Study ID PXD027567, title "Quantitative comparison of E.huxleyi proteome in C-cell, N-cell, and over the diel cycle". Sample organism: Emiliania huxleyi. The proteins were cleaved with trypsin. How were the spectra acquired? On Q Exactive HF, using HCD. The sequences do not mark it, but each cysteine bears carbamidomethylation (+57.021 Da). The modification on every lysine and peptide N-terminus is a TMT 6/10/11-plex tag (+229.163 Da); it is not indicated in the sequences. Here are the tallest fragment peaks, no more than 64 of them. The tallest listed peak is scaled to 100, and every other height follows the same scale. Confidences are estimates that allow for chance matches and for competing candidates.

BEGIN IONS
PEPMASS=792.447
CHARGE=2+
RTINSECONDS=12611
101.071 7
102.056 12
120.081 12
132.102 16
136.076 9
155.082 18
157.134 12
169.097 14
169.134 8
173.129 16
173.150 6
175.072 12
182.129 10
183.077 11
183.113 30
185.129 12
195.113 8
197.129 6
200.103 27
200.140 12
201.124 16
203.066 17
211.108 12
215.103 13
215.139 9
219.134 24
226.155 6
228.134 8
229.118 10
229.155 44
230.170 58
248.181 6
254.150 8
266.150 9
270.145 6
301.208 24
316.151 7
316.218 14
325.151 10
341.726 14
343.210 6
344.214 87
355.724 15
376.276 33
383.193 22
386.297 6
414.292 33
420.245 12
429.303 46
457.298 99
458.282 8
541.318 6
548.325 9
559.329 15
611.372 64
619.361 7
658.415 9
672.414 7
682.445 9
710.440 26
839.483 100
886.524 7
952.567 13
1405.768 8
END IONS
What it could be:
* NIPGVELAQVDSL, probability 99%
Chemical formula: C67[13C]4H119N16[15N]O23
Theoretical neutral mass: 1582.8769 Da
Cleavages seen: 8 of 12
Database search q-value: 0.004
Protein: Large ribosomal subunit protein uL4 C-terminal domain-containing protein (EHUX00137_LOCUS35059, A0A7S3TA72)
Protein's organism: Emiliania huxleyi
Assigned peaks:
mz,ion
101.071,imm. Q
102.056,imm. E
132.102,y1
155.082,int PG
157.134,int LA-CO
175.072,int DS-CO
185.129,int LA
200.103,int AQ
200.140,int QV-CO
201.124,y2-H2O
203.066,int DS
211.108,int VE-H2O
215.103,int VD
219.134,y2
228.134,int QV
229.118,int VE
230.170,tag ion
254.150,int PGV
316.151,y3-H2O
316.218,a1
344.214,b1
383.193,int PGVE
429.303,a2
457.298,b2
611.372,b4
682.445,a5
710.440,b5
839.483,b6
952.567,b7